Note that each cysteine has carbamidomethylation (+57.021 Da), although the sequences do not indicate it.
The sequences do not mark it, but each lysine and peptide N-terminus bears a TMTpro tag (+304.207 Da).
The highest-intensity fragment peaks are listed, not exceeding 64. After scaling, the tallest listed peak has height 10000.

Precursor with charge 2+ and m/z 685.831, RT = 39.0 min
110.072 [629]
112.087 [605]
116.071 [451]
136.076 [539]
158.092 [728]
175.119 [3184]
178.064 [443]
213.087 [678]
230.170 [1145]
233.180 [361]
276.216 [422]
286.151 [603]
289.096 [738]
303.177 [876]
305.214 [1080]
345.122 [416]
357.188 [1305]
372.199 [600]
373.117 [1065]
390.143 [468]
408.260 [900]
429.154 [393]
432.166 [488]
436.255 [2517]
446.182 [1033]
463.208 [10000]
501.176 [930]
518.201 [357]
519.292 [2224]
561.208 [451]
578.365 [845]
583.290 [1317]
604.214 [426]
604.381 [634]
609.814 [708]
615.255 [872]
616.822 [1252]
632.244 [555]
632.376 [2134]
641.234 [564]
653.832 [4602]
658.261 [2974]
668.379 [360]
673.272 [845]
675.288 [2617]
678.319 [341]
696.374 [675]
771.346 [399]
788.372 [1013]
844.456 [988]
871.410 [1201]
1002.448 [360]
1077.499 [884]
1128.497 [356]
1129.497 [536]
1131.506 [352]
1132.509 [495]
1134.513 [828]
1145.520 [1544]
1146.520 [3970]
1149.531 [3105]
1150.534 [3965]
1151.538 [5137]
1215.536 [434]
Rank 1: MM(+15.99)IPDCQR, probability 98%
Share of listed intensity explained: 54%
Backbone bonds with an ion: 6 of 7
Observed mass: 1369.647 Da
Residues the ladder does not order: P4-D5
Identified fragments:
112.087,immonium R-NH3
158.092,y1-NH3
175.119,y1
286.151,y2-NH3
303.177,y2
305.214,cleaved tag
373.117,int. PDC
408.260,a1
436.255,b1
446.182,y3-NH3
463.208,y3
501.176,int. PDCQ
519.292,b2-CH4SO
561.208,y4-NH3
583.290,b2
632.376,b3-CH4SO
653.832,precursor-CH4SO++
658.261,y5-NH3
668.379,a3
675.288,y5
696.374,b3
771.346,y6-NH3
788.372,y6
844.456,b5-CH4SO
871.410,y7-CH4SO

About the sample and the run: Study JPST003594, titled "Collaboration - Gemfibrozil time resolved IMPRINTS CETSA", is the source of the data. Sample origin: Homo sapiens. The sample: strain: PC3; fraction: 8. Enzyme: trypsin. The peptide ions were fragmented by HCD; the mass spectrometer was Q Exactive.